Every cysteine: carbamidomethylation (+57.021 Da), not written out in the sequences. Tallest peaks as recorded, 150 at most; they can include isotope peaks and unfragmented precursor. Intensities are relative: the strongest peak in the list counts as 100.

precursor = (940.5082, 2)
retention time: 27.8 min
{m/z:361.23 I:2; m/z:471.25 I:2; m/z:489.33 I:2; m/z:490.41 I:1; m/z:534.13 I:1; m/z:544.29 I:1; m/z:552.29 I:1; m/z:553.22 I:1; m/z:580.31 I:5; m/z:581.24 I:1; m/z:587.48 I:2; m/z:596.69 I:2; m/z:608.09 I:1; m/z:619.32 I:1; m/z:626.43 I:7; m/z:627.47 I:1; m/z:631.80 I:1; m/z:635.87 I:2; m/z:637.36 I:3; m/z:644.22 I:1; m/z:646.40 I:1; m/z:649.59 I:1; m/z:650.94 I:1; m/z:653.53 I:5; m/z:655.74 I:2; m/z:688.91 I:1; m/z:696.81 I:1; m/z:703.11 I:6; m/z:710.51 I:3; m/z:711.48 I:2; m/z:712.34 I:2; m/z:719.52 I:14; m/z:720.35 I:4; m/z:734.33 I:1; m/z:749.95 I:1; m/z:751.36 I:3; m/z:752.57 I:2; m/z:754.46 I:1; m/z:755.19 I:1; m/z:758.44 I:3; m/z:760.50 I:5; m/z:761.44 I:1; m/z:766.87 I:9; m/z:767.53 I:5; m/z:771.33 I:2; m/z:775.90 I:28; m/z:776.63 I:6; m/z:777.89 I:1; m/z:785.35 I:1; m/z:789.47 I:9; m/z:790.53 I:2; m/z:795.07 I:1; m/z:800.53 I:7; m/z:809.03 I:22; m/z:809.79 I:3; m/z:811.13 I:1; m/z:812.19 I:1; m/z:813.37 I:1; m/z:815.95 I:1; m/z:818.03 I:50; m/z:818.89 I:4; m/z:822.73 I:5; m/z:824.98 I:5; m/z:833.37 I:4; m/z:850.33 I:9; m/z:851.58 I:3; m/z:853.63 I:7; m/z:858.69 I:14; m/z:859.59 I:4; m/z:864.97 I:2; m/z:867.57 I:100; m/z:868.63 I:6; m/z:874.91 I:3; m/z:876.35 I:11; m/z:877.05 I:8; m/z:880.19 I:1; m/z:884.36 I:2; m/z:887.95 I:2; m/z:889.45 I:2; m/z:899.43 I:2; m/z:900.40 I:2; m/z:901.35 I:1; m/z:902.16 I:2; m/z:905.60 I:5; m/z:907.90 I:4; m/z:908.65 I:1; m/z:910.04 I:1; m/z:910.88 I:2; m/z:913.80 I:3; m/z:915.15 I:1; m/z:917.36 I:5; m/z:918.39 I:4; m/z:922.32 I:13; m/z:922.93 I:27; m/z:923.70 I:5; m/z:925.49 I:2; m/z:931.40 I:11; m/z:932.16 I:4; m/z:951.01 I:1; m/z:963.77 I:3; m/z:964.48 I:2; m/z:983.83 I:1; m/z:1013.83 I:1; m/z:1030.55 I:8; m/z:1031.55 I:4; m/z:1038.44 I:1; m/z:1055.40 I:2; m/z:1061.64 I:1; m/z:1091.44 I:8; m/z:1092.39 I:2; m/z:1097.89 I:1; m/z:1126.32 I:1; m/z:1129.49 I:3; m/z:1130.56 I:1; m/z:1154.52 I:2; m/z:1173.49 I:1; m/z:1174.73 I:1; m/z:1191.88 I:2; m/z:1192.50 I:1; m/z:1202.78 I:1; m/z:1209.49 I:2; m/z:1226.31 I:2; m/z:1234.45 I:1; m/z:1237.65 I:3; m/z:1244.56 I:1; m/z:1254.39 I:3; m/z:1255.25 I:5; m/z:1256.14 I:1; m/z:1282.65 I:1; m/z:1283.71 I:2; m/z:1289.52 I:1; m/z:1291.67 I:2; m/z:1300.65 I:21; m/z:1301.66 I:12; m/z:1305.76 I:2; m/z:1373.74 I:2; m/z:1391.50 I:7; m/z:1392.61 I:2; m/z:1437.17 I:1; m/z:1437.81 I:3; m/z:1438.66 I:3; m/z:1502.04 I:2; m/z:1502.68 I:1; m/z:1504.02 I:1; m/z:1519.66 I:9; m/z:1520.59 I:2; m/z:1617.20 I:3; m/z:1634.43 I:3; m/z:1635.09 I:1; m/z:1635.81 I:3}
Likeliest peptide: LTDIHGNVLQYHKDVK - 99%
Mods: none | Elemental formula: C84H134N24O25 | Calculated monoisotopic mass: 1878.9952 Da | Intensity explained: 54% | Backbone bonds with an ion: 13 of 15 | Measured neutral mass: 1879.002 Da | Order taken from the database: L1-D3
Assignments: 867.57 [b15++]; 818.03 [b14++]; 775.90 [y13++]; 809.03 [b14-H2O++]; 1300.65 [y11]; 719.52 [y12++]; 1301.66 [y11 M+1]; 931.40 [p-H2O++]; 789.47 [y6]; 766.87 [y13-H2O++]; 1519.66 [b13]; 850.33 [b8]; 1030.55 [y8]; 1091.44 [b10]; 626.43 [y5]; 1391.50 [b12]; 580.31 [b5]; 917.36 [y7]; 1031.55 [y8 M+1]; 1437.81 [y12]; 1438.66 [y12 M+1]; 637.36 [b6]; 751.36 [b7]; 1129.49 [y9]; 1237.65 [b11-NH3]; 489.33 [y4]; 790.53 [y6 M+1]; 361.23 [y3]; 1520.59 [b13 M+1]; 899.43 [y7-H2O]; 771.33 [y6-H2O]; 1092.39 [b10 M+1]; 1392.61 [b12 M+1]; 581.24 [b5 M+1]; 1130.56 [y9 M+1]; 490.41 [y4 M+1]; 627.47 [y5 M+1]

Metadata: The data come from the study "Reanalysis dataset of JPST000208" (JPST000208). Sample species: Homo sapiens. Conditions of this sample: material: cultured cells; health: colorectal cancer; mixed cell lines: SW480 (non-metastatic) and SW620 (metastatic). Protease: trypsin. Spectra were acquired on LTQ Orbitrap Velos. The fragment scans are low resolution (about ±0.5 m/z).